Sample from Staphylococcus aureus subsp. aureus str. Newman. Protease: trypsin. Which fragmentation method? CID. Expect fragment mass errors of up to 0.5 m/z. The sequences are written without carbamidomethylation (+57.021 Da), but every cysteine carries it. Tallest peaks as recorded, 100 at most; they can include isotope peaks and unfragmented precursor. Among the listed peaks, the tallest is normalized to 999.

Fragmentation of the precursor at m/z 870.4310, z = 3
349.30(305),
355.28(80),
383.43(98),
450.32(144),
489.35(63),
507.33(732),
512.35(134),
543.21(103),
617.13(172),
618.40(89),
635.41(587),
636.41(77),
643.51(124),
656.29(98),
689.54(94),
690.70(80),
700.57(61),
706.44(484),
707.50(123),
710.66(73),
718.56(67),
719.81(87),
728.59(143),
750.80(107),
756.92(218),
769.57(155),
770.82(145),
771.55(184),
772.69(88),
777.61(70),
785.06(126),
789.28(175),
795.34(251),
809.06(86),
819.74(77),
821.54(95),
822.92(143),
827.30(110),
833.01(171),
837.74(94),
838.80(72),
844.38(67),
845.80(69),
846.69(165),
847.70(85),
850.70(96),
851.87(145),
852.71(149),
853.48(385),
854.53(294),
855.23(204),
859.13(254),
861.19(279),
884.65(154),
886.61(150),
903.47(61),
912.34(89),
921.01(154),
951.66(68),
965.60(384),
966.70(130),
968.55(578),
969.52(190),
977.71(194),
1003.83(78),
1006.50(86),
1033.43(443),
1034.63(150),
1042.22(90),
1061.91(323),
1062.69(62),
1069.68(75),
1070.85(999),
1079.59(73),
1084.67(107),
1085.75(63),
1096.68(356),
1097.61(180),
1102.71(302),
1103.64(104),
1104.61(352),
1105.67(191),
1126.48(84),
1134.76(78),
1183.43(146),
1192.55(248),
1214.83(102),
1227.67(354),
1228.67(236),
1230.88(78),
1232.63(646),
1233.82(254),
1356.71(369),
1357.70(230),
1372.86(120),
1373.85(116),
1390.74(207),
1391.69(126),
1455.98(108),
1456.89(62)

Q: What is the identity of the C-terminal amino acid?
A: The residue is lysine (K).

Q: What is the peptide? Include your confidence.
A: LLDKGEIDANYFQHTPYLNTEK (99%)

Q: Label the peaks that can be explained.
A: y8+ = 965.60 | y9+ = 1102.71 | y10+ = 1230.88 | y11++ = 689.54 | y15++ = 921.01 | y16++ = 977.71 | y17++ = 1042.22 | y18++ = 1070.85 | y19++ = 1134.76 | y20++ = 1192.55 | y20+++ = 795.34 | y21+++ = 833.01 | b6+ = 656.29 | b7+ = 769.57 | b8+ = 884.65 | b10+ = 1069.68 | b11++ = 617.13 | b14++ = 822.92 | b17++ = 1003.83 | y9-H2O+ = 1084.67 | y8+ M+1 = 966.70 | y9-H2O+ M+1 = 1085.75 | y9+ M+1 = 1103.64

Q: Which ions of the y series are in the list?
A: y8, y9, y10, y11, y15, y16, y17, y18, y19, y20 and y21.

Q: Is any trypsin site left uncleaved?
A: 1 missed: after K4.

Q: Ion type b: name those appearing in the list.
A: b6, b7, b8, b10, b11, b14 and b17.